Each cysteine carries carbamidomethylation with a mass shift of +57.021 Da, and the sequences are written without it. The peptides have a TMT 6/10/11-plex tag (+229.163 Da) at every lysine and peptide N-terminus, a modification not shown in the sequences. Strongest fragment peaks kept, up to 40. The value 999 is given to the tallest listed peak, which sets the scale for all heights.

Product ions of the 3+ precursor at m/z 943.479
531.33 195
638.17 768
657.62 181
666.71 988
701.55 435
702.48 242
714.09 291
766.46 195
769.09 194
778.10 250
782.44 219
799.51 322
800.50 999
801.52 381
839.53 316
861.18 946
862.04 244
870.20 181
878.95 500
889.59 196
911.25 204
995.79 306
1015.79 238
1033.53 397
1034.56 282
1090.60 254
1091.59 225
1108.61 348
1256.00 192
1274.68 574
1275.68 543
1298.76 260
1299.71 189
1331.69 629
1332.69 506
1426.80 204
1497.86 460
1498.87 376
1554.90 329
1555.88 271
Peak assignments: 766.46: y8+, 666.71: y15++, 1015.79: y24++, 799.51: b6+, 1256.00: b27++, 782.44: b6-NH3+
Match: GENGIVGPTGSVGAAGPSGPNGPPGPVGSR
Confidence in the match: possible, 60%
Not ruled out: another sequence or form - possible, 40%

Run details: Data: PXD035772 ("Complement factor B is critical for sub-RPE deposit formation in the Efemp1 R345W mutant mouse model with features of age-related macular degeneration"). The sample is from Mus musculus. Protein cleavage by trypsin. How were the spectra acquired? On Orbitrap Fusion Lumos, using CID. Expect fragment mass errors of up to 0.5 m/z.